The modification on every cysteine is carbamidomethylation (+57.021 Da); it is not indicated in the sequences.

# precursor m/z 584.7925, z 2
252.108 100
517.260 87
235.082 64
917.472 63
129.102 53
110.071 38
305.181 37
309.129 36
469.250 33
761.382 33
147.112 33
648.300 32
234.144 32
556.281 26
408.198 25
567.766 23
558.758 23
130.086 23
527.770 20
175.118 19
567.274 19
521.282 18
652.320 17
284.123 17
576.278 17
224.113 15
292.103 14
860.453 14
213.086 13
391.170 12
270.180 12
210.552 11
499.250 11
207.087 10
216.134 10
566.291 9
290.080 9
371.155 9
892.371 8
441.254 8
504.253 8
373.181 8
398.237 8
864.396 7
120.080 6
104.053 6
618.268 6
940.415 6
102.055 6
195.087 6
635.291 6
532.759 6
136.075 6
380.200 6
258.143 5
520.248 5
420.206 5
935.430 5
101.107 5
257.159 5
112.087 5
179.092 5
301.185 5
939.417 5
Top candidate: NHGVIMPDASK (very high, 99%)
Molecular formula: C49H81N15O16S
Calculated monoisotopic mass: 1167.5706 Da
Mass error: -0.2 ppm
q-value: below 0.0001
Measured neutral mass: 1167.570 Da
Residues whose order the peaks leave open: none
Fragment annotation: 101.107 [imm. K], 104.053 [imm. M], 110.071 [imm. H], 129.102 [y1-H2O], 130.086 [y1-NH3], 147.112 [y1], 195.087 [int(HG)], 213.086 [int(PD)], 216.134 [y2-H2O], 224.113 [a2], 234.144 [y2], 235.082 [b2-NH3], 252.108 [b2], 270.180 [int(GVI)], 284.123 [int(PDA)], 292.103 [b3-NH3], 305.181 [y3], 309.129 [b3], 371.155 [int(PDAS)], 380.200 [a4], 391.170 [b4-NH3], 408.198 [b4], 420.206 [y4], 441.254 [int(VIMP)], 499.250 [y5-H2O], 504.253 [b5-NH3], 517.260 [y5], 521.282 [b5], 527.770 [y10++], 576.278 [prec-NH3++], 635.291 [b6-NH3], 648.300 [y6], 652.320 [b6], 761.382 [y7], 860.453 [y8], 864.396 [b8], 917.472 [y9], 935.430 [b9]

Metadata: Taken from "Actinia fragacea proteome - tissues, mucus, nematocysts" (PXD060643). The sample was sourced from Actinia fragacea. Proteins were digested with trypsin. Acquisition was done on Q Exactive HF.